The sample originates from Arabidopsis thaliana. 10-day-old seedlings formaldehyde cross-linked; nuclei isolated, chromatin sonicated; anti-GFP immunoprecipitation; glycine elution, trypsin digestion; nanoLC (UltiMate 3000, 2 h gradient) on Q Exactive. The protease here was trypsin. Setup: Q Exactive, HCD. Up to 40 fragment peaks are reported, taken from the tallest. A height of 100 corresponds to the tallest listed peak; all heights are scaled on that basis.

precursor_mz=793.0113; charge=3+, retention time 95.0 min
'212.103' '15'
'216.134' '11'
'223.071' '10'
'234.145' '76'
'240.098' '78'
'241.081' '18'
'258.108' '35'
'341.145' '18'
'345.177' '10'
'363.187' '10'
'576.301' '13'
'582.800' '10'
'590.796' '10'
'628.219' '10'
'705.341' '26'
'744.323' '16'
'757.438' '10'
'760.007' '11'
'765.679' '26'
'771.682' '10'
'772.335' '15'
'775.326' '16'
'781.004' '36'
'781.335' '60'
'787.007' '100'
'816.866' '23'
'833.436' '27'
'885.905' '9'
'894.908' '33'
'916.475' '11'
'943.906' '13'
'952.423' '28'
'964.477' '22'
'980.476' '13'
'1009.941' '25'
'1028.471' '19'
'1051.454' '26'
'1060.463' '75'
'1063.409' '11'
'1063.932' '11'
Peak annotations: y2-H2O 216.13, y2 234.15, b2-H2O 240.10, b2-NH3 241.08, b2 258.11, b3-H2O 341.15, y3-H2O 345.18, y3 363.19, y5 576.30, y10²⁺ 582.80, b6-H2O 628.22, y6 705.34, prec-H2O³⁺ 787.01, y14²⁺ 816.87, y7 833.44, y16-H2O²⁺ 885.91, y16²⁺ 894.91, y17-NH3²⁺ 943.91, y17²⁺ 952.42, y8 964.48, y18²⁺ 1009.94, y19-H2O²⁺ 1051.45, b19-NH3²⁺ 1063.93
Sequence: EQTDDGVSVEDTVMKENVESK with a potassium ion in place of a proton (+37.956 Da); the site is not settled, 90%